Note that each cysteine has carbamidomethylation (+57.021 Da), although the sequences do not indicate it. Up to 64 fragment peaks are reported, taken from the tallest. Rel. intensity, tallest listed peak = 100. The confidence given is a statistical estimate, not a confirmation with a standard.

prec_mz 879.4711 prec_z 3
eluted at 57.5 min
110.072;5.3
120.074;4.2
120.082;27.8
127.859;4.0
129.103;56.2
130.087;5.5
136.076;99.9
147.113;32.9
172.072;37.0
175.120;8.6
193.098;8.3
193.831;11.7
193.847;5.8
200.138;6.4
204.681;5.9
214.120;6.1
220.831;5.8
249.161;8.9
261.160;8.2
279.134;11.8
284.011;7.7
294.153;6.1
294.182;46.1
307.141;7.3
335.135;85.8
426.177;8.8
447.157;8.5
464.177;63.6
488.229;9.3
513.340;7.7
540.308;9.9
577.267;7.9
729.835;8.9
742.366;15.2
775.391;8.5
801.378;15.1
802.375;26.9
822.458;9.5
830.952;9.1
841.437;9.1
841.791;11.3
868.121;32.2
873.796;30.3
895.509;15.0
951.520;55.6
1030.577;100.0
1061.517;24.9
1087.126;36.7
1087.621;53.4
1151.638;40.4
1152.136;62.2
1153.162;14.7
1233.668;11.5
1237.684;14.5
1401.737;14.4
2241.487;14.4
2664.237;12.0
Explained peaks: 120.082 imm F, 129.103 y1-H2O, 130.087 y1-NH3, 136.076 imm Y, 147.113 y1, 172.072 b2, 200.138 internal AK, 261.160 internal LF, 294.182 y2, 307.141 a3, 335.135 b3, 447.157 b4-NH3, 464.177 b4, 540.308 y9++, 577.267 b5, 830.952 y14++, 873.796 precursor-NH3+++, 951.520 y8, 1030.577 y18++, 1087.126 y19++, 1087.621 y19++ iso1, 1151.638 y20++, 1152.136 y20++ iso1, 1237.684 y11
Matches: {"NGYEIGTIKLFYSAKNTSELLFK": "fairly high"}
Calculated mass: 2635.3898 Da | Mass error: +0.7 ppm | Matched intensity: 71% | Bonds covered: 10 of 22 | Neutral mass: 2635.391 Da

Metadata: Organism(s): Homo sapiens. Protease: trypsin. Frag. method: HCD.